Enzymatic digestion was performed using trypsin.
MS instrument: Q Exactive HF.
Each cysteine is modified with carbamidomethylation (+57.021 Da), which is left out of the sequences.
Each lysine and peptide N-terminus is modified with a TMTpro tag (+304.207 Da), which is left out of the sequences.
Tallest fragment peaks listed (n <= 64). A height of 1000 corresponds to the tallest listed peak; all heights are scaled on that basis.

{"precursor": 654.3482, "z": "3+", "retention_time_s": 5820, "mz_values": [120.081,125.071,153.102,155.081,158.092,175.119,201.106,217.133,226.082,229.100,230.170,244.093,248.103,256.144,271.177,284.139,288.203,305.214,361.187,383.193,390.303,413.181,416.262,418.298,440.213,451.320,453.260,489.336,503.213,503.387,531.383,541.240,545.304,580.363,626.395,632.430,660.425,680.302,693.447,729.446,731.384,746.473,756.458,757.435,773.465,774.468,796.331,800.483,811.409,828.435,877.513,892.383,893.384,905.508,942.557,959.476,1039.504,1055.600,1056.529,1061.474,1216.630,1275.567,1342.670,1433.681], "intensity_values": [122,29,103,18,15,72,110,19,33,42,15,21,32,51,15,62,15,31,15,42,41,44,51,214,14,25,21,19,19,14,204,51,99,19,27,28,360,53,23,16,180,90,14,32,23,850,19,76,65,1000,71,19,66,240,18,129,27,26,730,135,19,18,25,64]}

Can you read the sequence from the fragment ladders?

The neutral mass of the precursor (m/z 654.3482, 3+) is 1960.023 Da.

Reading the y ions from the C-terminus, with water plus a proton (19.018) as the start:
y1 175.119: +156.101 = R
y2 288.203: +113.084 = L/I
y3 416.262: +128.059 = Q
y4 545.304: +129.042 = E
y5 731.384: +186.080 = W
y6 828.435: +97.051 = P
y7 959.476: +131.041 = M
y8 1056.529: +97.053 = P
What remains between the final y ion and the whole peptide (MH+)? 904.50 = residues left unassigned

In the b series, reading runs from the N-terminus and begins at a proton (1.007):
b1 418.298: +417.291 = L/I with the terminal +304.21
b2 531.383: +113.085 = L/I
b3 660.425: +129.042 = E
b4 774.468: +114.043 = N
b5 905.508: +131.040 = M

matched_peptide = LLENMPMPWEQIR; calculated_mass = 1960.024 Da. The mass differences alone cannot distinguish L from I.

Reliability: 0.99
Ion assignments:
y1-NH3 158.092
y1 175.119
internal-MP-CO 201.106
internal-EN-H2O 226.082
internal-MP 229.100
internal-EN 244.093
internal-PW-CO 256.144
y2-NH3 271.177
internal-PW 284.139
y2 288.203
tag ion 305.214
a1 390.303
internal-PWE 413.181
y3 416.262
b1 418.298
a2 503.387
b2 531.383
internal-PWEQ 541.240
y4 545.304
a3 632.430
b3 660.425
y5 731.384
a4 746.473
b4-H2O 756.458
b4-NH3 757.435
b4 774.468
y6-NH3 811.409
y6 828.435
a5 877.513
b5 905.508
y7 959.476
y8-NH3 1039.504
y8 1056.529